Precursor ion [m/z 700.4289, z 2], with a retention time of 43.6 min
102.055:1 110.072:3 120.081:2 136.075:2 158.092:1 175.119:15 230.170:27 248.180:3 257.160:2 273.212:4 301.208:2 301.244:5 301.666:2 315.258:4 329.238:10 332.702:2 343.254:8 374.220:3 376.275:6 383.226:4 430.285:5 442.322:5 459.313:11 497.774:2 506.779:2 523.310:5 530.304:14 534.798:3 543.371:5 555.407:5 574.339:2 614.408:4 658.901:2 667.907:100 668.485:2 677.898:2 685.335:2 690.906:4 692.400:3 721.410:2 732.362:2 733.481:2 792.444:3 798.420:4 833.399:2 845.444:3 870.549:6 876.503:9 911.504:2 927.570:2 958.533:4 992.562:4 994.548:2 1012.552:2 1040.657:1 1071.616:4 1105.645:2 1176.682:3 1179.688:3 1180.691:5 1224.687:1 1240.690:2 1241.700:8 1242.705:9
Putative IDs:
1. (+229.16)-VILISDGLANR (0.99)
Molecular formula: C59[13C]4H111N16[15N]O18; Calculated mass: 1398.8398 Da; Share of listed intensity explained: 29%; Backbone bonds with an ion: 8 of 10; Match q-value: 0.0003; Order taken from the database: S5-D6, A9-N10
Ions assigned:
- 158.09: y1-NH3
- 175.12: y1
- 230.17: intact tag
- 301.24: a1
- 329.24: b1
- 442.32: b2
- 530.30: y5
- 555.41: b3
- 668.49: b4
- 732.36: y7
- 845.44: y8
- 870.55: b6
- 927.57: b7
- 958.53: y9
- 1040.66: b8
- 1071.62: y10

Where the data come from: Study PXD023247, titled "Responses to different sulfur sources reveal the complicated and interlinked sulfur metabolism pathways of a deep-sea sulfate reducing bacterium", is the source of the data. Species of origin: Oceanidesulfovibrio marinus. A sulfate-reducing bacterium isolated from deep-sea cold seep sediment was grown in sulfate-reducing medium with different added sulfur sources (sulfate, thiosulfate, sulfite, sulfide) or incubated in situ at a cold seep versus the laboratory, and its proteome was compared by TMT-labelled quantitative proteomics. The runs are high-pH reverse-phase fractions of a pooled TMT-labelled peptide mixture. Conditions of this sample: run type: fraction series; strain: CS1; material: cells. Enzyme: trypsin. Acquired on Q Exactive Plus with HCD.